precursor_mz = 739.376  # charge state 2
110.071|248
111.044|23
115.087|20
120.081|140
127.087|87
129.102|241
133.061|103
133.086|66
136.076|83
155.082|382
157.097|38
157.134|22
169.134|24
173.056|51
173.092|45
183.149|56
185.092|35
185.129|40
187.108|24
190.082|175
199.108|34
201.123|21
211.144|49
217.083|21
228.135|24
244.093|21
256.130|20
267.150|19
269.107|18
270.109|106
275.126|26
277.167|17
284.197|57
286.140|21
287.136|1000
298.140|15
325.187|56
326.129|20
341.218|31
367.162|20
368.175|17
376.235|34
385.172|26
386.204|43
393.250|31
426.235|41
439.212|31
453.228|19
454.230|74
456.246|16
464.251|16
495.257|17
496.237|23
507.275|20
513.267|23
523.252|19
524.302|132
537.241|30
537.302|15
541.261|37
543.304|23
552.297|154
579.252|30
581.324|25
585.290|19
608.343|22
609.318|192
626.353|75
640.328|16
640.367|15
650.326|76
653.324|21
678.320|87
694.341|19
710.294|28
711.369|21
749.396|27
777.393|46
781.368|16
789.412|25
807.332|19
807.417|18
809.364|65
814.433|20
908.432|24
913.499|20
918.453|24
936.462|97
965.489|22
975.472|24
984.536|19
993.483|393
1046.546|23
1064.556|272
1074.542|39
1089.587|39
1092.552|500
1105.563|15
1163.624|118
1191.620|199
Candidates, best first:
  IAVMHGPTEGVVPGN 0.99
Share of listed intensity explained: 72% | Cleavages seen: 11 of 14 | Protein match: EH domain-containing protein 1 (EHD1, Q9H4M9) | Protein positions: 98-112 | Measured neutral mass: 1476.737 Da
Peaks accounted for: [(110.071, "H immonium"), (127.087, "GP-CO internal"), (129.102, "GV-CO internal"), (133.061, "y1"), (155.082, "GP internal"), (157.097, "GV internal"), (157.134, "a2"), (173.056, "y2-NH3"), (185.129, "b2"), (190.082, "y2"), (199.108, "PT internal"), (256.130, "GPT internal"), (269.107, "MH internal"), (270.109, "y3-NH3"), (284.197, "b3"), (286.140, "EGV internal"), (287.136, "y3"), (326.129, "MHG internal"), (368.175, "VMH internal"), (385.172, "GPTE internal"), (386.204, "y4"), (439.212, "AVMH internal"), (523.252, "y11-H2O 2+"), (524.302, "a5"), (552.297, "b5"), (581.324, "a6"), (609.318, "b6"), (653.324, "y7-H2O"), (789.412, "b8-H2O"), (807.417, "b8"), (918.453, "b9-H2O"), (936.462, "b9"), (965.489, "a10"), (975.472, "b10-H2O"), (993.483, "b10"), (1064.556, "a11"), (1074.542, "b11-H2O"), (1092.552, "b11"), (1163.624, "a12"), (1191.620, "b12")]

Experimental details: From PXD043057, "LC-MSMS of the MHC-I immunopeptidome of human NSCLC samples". The sample originates from Homo sapiens. Recorded for this sample: material: lung tumor tissue; clinical group: non-small cell lung carcinoma; extract: MHC class I immunoprecipitation (W6/32), eluted peptides. Was there a digestion step? No, the peptides were measured without protease treatment. For these measurements the instrument was orbitrap.